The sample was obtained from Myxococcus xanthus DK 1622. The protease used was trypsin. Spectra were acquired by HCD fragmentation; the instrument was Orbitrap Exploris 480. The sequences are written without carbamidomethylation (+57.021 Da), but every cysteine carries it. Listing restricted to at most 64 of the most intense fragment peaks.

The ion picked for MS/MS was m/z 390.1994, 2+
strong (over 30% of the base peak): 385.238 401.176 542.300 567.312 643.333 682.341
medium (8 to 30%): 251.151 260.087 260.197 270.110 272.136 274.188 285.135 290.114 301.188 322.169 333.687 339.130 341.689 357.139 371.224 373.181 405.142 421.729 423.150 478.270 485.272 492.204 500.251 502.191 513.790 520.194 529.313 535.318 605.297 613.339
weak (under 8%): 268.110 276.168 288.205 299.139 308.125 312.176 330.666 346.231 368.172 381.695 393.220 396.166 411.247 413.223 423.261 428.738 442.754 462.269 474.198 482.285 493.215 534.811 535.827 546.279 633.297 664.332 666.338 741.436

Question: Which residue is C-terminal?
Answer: K, that is, lysine.

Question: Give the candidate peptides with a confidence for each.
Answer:
1. PDGSYIK, near certain

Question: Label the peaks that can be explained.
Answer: 260.087 [int DGS], 260.197 [y2], 270.110 [b3], 290.114 [int GSY-H2O], 308.125 [int GSY], 339.130 [b4-H2O], 357.139 [b4], 423.150 [int DGSY], 423.261 [y3], 502.191 [b5-H2O], 520.194 [b5], 567.312 [y5], 605.297 [a6], 633.297 [b6], 664.332 [y6-H2O], 682.341 [y6]

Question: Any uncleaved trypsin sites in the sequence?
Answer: No missed sites.

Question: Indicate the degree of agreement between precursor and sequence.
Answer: The calculated value is m/z 390.2003, and the resulting error is -2.4 ppm.

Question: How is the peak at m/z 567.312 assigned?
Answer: What appears at m/z 567.312 is y5, namely the last 5 residues (GSYIK), charge 1+.